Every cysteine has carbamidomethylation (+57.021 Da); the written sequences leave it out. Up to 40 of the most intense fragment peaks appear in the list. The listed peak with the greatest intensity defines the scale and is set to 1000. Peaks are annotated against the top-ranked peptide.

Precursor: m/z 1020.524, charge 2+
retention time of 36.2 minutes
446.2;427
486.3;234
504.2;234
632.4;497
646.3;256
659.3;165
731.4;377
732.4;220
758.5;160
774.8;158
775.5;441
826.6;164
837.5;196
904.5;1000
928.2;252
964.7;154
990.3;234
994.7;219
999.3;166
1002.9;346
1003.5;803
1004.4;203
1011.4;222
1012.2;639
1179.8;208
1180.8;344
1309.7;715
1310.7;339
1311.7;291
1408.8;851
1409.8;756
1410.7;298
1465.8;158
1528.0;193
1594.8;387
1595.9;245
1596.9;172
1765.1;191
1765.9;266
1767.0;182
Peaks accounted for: y4 (446.2) | y6 (632.4) | y7 (731.4) | y10 (1179.8) | y16++ (928.2) | b10 (1180.8) | b11 (1309.7) | b12 (1408.8) | b13 (1465.8) | b14 (1594.8) | b15++ (826.6) | b16 (1765.1) | a5 (486.3) | precursor-H2O++ (1011.4) | y7 isotope (732.4) | b11 isotope (1310.7) | b12 isotope (1409.8) | b14 isotope (1595.9)
Interpretation: NATVQTFVRYEVGEGIEK
Probability: 0.99
Mods: none
Calculated mass: 2039.0324 Da
Bonds covered: 9 of 17
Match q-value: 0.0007
Order not fixed by the main ion series: N1-A2, T3-V8, R9-Y10, E17-K18

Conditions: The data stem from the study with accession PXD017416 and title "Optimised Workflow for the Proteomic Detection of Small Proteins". The biological source of the sample is Bacillus subtilis subsp. subtilis str. 168. The sample: strain: 168 trp+; material: cells (intracellular proteins); extract: Lys-C digest; method: LTQ Orbitrap Elite, CID. Spectra were acquired by CID fragmentation. Fragment masses are of low resolution, good to about 0.5 m/z.